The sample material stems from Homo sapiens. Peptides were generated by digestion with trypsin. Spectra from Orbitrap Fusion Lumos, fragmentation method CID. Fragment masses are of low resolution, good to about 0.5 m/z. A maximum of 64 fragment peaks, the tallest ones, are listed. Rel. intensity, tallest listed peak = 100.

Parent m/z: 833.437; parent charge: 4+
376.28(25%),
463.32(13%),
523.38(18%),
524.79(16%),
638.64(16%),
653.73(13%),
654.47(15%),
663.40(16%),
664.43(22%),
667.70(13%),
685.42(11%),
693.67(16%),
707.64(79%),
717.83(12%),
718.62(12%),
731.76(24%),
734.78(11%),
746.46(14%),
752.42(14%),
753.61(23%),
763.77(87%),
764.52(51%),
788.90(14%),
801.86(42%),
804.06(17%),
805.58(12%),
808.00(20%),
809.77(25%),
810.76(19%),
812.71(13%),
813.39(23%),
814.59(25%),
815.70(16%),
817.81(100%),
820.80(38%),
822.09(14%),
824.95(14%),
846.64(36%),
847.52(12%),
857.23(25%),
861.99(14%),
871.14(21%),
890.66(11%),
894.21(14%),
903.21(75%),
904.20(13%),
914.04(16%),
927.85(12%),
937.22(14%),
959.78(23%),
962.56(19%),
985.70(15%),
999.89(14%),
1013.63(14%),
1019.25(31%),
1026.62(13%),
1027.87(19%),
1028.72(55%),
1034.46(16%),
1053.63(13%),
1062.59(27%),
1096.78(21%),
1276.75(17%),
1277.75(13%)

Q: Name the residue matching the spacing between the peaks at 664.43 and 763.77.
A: With a residue mass of 99.07, valine (V) matches the gap of 99.34.

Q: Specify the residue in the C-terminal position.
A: K = lysine.

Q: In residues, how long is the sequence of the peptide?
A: Number of residues: 27.

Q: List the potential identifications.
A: (tmt)-TVAYVPSISEHILGEAAVSEHTM(ox)GETK(tmt)
Posterior probability: 99%
Not ruled out: none in contention

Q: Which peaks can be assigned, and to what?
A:
817.81	y13++
763.77	b5
707.64	b11++
903.21	y15++
820.80	b13++
846.64	y14++
1019.25	y17-H2O++
376.28	y1
753.61	y12++
959.78	y16++
664.43	b4
1276.75	b10
663.40	y4
1034.46	b18++
1277.75	b10 isotope

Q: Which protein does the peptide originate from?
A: CASP8-associated protein 2 (CASP8AP2, Q9UKL3), residues 602 to 628.